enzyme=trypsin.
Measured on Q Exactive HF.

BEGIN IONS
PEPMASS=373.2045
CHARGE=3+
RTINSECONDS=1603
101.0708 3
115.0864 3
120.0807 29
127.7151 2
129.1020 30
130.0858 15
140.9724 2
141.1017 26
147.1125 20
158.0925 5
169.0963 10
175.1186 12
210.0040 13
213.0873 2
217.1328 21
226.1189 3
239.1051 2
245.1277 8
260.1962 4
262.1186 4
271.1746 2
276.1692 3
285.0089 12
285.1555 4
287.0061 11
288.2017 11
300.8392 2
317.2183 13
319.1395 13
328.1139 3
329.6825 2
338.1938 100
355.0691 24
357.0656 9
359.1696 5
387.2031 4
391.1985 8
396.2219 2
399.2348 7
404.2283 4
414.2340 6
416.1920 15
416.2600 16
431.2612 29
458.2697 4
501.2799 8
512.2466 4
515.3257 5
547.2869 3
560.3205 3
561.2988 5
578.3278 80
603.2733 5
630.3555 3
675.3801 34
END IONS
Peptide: FKDPDVQLR (prob. 99%)
Modified residues: none
Elemental formula: C50H80N14O15
Mass error: -1.0 ppm
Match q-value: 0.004
Explained peaks:
mz,ion
175.1186,y1+
288.2017,y2+
416.2600,y3+
515.3257,y4+
630.3555,y5+
276.1692,b2+
391.1985,b3+
603.2733,b5+
158.0925,y1-NH3+
271.1746,y2-NH3+
399.2348,y3-NH3+
101.0708,imm(Q)
120.0807,imm(F)